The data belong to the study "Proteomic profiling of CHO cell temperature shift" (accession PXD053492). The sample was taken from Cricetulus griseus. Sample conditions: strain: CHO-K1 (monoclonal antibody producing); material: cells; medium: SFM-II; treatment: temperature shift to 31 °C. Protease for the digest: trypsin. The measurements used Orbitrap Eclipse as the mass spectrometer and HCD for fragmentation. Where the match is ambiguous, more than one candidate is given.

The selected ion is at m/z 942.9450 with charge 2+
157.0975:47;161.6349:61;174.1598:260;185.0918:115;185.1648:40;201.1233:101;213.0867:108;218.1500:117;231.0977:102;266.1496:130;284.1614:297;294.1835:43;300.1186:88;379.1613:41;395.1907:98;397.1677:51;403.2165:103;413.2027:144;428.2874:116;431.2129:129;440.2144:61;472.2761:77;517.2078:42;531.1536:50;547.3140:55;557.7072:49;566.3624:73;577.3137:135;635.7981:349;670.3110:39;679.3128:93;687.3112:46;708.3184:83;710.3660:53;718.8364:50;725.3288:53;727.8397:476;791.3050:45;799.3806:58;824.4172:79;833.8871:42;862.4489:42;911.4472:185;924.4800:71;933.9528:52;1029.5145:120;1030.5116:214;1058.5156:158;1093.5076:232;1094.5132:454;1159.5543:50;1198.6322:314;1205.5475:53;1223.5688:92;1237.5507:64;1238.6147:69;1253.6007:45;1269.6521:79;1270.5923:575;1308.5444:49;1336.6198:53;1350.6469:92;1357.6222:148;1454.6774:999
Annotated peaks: 157.0975 [int. PS-CO], 185.0918 [int. PS], 201.1233 [b2], 213.0867 [int. PD], 218.1500 [y2], 231.0977 [int. TE], 284.1614 [b3-H2O], 300.1186 [int. SPD], 403.2165 [a4], 413.2027 [b4-H2O], 431.2129 [b4], 547.3140 [y5], 635.7981 [y11^2], 670.3110 [y12-H2O^2], 679.3128 [y12^2], 710.3660 [y6], 718.8364 [y13-H2O^2], 727.8397 [y13^2], 824.4172 [y7], 833.8871 [y15-H2O^2], 911.4472 [y8], 933.9528 [p-H2O^2], 1058.5156 [y9], 1270.5923 [y11], 1357.6222 [y12], 1454.6774 [y13]
Candidates, best first:
- LSTEPSPDFSNYSEIAK (very high)
Elemental formula: C83H125N19O31
Mass error: -1.8 ppm
Explained intensity: 56%
Observed mass: 1883.875 Da
Residues the ladder does not order: L1-S2, T3-E4, P7-D8, S13-I15, A16-K17